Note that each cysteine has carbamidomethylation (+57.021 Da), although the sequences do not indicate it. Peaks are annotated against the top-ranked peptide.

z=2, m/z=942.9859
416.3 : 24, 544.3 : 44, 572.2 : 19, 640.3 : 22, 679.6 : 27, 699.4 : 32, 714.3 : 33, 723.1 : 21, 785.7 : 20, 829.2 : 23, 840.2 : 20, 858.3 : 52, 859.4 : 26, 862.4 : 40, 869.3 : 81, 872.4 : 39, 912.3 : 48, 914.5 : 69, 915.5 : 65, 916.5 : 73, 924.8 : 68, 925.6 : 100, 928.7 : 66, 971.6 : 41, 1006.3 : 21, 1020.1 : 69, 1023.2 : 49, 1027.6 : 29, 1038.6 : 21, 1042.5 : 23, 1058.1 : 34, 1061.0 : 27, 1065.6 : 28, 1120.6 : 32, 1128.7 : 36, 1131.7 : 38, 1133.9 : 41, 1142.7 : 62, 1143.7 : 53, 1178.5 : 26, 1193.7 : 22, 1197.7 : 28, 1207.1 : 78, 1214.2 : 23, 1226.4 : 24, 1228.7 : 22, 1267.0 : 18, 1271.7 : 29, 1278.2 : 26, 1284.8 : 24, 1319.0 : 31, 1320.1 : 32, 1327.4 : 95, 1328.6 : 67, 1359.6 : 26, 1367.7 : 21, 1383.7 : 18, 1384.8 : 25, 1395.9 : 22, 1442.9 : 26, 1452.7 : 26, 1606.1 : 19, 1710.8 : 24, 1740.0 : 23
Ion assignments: 572.2 = b5, 714.3 = y6, 840.2 = b8-H2O, 858.3 = b8, 859.4 = b8 isotope, 914.5 = y8, 971.6 = b9, 1027.6 = y9, 1042.5 = b10, 1383.7 = b13, 1710.8 = a16
Proposed peptide: [Formyl]-SVQNDSQAIAEVLNQLK
Assignment confidence: speculative
Close rivals: SVQNDS[Formyl]QAIAEVLNQLK [speculative]; S[Formyl]VQNDSQAIAEVLNQLK [speculative]
These differ only in where the modification sits.

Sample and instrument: Cleavage enzyme: trypsin. MS instrument: LTQ Orbitrap Velos. Fragment masses are of low resolution, good to about 0.5 m/z.